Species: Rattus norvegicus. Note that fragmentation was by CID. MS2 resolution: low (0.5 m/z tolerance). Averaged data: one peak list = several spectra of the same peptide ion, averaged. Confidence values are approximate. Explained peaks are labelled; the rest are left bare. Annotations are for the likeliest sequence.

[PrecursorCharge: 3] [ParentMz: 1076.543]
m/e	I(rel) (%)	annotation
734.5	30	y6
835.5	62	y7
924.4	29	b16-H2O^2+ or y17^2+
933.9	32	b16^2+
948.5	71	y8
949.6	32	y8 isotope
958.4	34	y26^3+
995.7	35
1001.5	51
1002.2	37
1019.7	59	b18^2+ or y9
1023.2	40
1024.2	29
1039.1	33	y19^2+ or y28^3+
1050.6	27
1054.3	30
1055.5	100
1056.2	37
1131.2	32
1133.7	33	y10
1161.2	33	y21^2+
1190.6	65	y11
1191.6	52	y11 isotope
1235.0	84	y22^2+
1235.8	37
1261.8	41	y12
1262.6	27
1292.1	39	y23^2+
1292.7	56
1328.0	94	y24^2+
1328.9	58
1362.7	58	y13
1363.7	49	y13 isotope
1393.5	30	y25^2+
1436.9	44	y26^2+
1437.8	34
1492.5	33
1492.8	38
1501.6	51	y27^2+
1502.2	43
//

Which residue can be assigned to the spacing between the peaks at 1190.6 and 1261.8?
A gap of 71.2 fits alanine (A), residue mass 71.0.

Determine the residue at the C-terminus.
That is arginine (R).

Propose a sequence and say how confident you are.
LIESMADFDEETKDKLTAGNALTFLGLER
How sure: 0.99

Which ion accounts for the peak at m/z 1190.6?
At m/z 1190.6: y11, corresponding to the last 11 residues (GNALTFLGLER), charge 1+.

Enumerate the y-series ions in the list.
y6, y7, y8, y10, y11, y12, y13, y21, y22, y23, y24, y25, y26 and y27.

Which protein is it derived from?
2-amino-3-carboxymuconate-6-semialdehyde decarboxylase (Acmsd, Q8R5M5), residues 304 to 332.

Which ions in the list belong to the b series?
b16.